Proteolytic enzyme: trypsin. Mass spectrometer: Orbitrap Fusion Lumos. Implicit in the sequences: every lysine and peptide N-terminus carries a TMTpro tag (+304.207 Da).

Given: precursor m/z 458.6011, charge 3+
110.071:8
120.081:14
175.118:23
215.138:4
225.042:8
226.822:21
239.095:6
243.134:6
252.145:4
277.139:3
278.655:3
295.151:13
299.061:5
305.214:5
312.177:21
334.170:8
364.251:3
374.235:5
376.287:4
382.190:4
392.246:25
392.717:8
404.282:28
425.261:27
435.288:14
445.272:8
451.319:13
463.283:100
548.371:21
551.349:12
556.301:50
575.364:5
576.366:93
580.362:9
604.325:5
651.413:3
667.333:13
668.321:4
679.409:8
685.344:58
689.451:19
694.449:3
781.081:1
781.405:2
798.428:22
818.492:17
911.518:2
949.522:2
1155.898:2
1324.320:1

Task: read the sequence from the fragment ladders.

Precursor m/z 458.6011 at 3+ works out to 1372.781 Da neutral mass.

y series (read from the C-terminus; start 19.018, water plus a proton):
y1 175.118: +156.100 = R
y2 312.177: +137.059 = H
y3 425.261: +113.084 = L/I
y4 556.301: +131.040 = M
y5 685.344: +129.043 = E
y6 798.428: +113.084 = L/I
y7 911.518: +113.090 = L/I
Difference between MH+ and the last y ion: 462.27 = a gap, perhaps A + S, or G + T, after taking off the terminal +304.21

b series, reading in from the N-terminus, initial value a proton (1.007):
b1 392.246: +391.239 = S with the terminal +304.21
b2 463.283: +71.037 = A
b3 576.366: +113.083 = L/I
b4 689.451: +113.085 = L/I
b5 818.492: +129.041 = E

The peptide assignment is SALLEMIHR, for which the calculated mass is 1372.782 Da. The masses do not tell L from I, so that choice is not read from the ladders.

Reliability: 99%
Explained peaks:
175.12,y1
312.18,y2
425.26,y3
556.30,y4
278.66,y4++
685.34,y5
798.43,y6
911.52,y7
392.25,b1
463.28,b2
576.37,b3
689.45,b4
818.49,b5
295.15,y2-NH3
667.33,y5-H2O
668.32,y5-NH3
334.17,y5-H2O++
781.41,y6-NH3
445.27,b2-H2O
364.25,a1
435.29,a2
548.37,a3
215.14,int(LE-CO)
243.13,int(LE)
382.19,int(MIH)
110.07,imm. H
305.21,cleaved tag